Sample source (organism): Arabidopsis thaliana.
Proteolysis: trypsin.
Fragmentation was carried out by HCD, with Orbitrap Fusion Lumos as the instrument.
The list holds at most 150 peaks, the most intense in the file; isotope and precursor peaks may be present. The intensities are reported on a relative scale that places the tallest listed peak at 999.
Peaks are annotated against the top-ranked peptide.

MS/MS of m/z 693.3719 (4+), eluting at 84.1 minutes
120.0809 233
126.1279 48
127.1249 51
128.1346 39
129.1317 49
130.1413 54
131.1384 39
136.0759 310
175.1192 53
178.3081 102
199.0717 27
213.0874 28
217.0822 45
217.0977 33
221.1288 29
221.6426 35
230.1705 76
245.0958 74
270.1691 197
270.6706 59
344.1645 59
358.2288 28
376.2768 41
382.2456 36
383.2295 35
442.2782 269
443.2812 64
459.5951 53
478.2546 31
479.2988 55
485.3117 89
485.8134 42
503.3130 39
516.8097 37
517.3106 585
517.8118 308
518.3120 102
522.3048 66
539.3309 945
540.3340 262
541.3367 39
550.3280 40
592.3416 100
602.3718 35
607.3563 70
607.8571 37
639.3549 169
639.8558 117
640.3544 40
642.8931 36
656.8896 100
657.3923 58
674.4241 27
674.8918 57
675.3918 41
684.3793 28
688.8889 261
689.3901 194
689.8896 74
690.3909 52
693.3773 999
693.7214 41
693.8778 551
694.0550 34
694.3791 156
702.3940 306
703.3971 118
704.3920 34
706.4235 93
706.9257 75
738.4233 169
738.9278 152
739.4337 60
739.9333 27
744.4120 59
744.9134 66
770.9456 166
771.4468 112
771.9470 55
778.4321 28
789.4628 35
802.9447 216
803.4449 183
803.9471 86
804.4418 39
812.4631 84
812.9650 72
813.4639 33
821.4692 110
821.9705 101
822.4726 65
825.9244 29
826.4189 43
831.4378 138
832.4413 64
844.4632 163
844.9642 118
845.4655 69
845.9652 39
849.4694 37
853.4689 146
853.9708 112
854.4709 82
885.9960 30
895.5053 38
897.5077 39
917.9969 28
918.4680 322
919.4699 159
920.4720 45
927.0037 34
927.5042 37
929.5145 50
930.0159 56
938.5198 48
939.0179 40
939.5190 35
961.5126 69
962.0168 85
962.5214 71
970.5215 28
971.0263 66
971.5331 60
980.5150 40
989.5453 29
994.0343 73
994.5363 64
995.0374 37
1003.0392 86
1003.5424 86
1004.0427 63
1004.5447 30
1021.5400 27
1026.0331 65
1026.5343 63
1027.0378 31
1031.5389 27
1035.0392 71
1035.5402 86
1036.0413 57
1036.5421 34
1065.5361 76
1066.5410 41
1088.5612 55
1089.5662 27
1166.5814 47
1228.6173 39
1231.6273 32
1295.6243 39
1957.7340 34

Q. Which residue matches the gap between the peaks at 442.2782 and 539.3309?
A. The match is proline (P): gap 97.0527, residue mass 97.0528.

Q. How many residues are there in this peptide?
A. The peptide is 20 residues long.

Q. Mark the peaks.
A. immonium F (120.0809); reporter (126.1279); reporter (127.1249); reporter (128.1346); reporter (129.1317); reporter (130.1413); reporter (131.1384); immonium Y (136.0759); y1 (175.1192); int(SE-H2O) (199.0717); int(SE) (217.0822); y4++ (221.6426); whole tag (230.1705); int(PM[Oxidation]) (245.0958); y5++ (270.1691); y5++ 13C (270.6706); int(PM[Oxidation]V) (344.1645); y4 (442.2782); y4 13C (443.2812); b2 (478.2546); b5++ (517.3106); b5++ 13C (517.8118); b5++ 13C2 (518.3120); y5-NH3 (522.3048); y5 (539.3309); y5 13C (540.3340); y5 13C2 (541.3367); b7++ (639.3549); b7++ 13C (639.8558); b7++ 13C2 (640.3544); b8++ (688.8889); b8++ 13C (689.3901); b8++ 13C2 (689.8896); b8++ 13C3 (690.3909); y6 (702.3940); int(TK[TMT6plex]PM[Oxidation]) (703.3971); b9++ (738.4233); b9++ 13C (738.9278); b9++ 13C2 (739.4337); b9++ 13C3 (739.9333); b10++ (802.9447); b10++ 13C (803.4449); b10++ 13C2 (803.9471); b10++ 13C3 (804.4418); y7 (831.4378); y7 13C (832.4413); b11-H2O++ (844.4632); b11-H2O++ 13C (844.9642); b11-H2O++ 13C2 (845.4655); b11-H2O++ 13C3 (845.9652); b11++ (853.4689); b11++ 13C (853.9708); b11++ 13C2 (854.4709); b12-H2O++ (917.9969); y8 (918.4680); y8 13C (919.4699); y8 13C2 (920.4720); b12++ (927.0037); b12++ 13C (927.5042); b13-H2O++ (961.5126); b13-H2O++ 13C (962.0168); b13-H2O++ 13C2 (962.5214); b13++ (970.5215); b14-H2O++ (1026.0331); b14-H2O++ 13C (1026.5343); b14-H2O++ 13C2 (1027.0378); b14++ (1035.0392); b14++ 13C (1035.5402); b14++ 13C2 (1036.0413); b14++ 13C3 (1036.5421); y9 (1065.5361); y9 13C (1066.5410); y10 (1166.5814); y11 (1295.6243)

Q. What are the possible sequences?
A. [TMT6plex]-M[Oxidation]TPTK[TMT6plex]PM[Oxidation]VVETFSEYPPLGR
Assignment confidence: 99%
Alternatives: none